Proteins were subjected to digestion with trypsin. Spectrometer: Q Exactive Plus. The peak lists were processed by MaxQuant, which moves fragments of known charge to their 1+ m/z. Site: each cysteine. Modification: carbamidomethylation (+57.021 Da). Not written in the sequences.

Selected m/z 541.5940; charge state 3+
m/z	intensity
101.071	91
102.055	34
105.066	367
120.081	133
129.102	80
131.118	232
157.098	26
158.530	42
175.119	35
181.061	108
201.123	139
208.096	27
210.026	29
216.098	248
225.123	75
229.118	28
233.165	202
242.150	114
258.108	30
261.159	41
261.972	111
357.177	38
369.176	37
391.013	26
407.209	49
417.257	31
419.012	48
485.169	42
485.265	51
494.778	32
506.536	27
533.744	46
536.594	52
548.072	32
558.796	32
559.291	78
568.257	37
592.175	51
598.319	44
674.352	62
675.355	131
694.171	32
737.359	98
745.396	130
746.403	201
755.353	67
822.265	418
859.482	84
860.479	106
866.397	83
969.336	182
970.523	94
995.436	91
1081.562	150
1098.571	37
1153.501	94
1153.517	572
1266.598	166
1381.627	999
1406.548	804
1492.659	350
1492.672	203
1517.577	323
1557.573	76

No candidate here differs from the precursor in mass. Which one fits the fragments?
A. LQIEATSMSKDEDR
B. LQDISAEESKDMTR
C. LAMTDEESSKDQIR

The answer is B. b and y ions with a match: 4 for A, 12 for B and 3 for C.

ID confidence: 0.99
Peak identities:
101.071 → Q immonium
102.055 → E immonium
175.119 → y1
225.123 → b2-NH3
242.150 → b2
357.177 → b3
407.209 → y3
533.744 → y9++
568.257 → y10-H2O++
737.359 → y6
755.353 → y13++
866.397 → y7
995.436 → y8
1153.517 → y10
1266.598 → y11
1381.627 → y12
1492.659 → y13-NH3